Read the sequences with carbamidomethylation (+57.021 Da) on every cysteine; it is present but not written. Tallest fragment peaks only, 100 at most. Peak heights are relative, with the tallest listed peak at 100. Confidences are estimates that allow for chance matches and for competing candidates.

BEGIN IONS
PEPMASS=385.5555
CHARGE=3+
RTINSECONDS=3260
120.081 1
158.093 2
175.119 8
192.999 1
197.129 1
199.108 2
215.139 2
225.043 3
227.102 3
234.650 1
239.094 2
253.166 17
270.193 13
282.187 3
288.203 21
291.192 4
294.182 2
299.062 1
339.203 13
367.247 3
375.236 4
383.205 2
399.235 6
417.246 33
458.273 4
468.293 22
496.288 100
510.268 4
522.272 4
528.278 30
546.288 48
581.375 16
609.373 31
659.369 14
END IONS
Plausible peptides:
#1 LRPELEELR (0.99)
Monoisotopic mass: 1153.6455 Da | Precursor error: -0.7 ppm | Bond coverage: 7 of 8 | From protein: NADH-cytochrome b5 reductase 3 (CYB5R3, P00387) | Position in protein: 218-226 | Organism: Homo sapiens | Precursor neutral mass: 1153.645 Da | Order not shown by the fragments: L1-R2
Peaks accounted for: 175.12 is y1, 288.20 is y2, 417.25 is y3, 546.29 is y4, 659.37 is y5, 270.19 is b2, 367.25 is b3, 496.29 is b4, 609.37 is b5, 158.09 is y1-NH3, 399.24 is y3-H2O, 528.28 is y4-H2O, 253.17 is b2-NH3, 468.29 is a4, 581.38 is a5, 199.11 is internal PE-CO, 227.10 is internal PE, 383.21 is internal RPE

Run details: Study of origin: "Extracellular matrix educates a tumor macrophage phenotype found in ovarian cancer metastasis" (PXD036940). The sample was prepared from Homo sapiens. Sample conditions: clinical group: ovarian cancer metastasis; extract: ECM enrichment, urea solubilization, trypsin digest. Proteins were cut into peptides with trypsin. Note that the instrument was Q Exactive.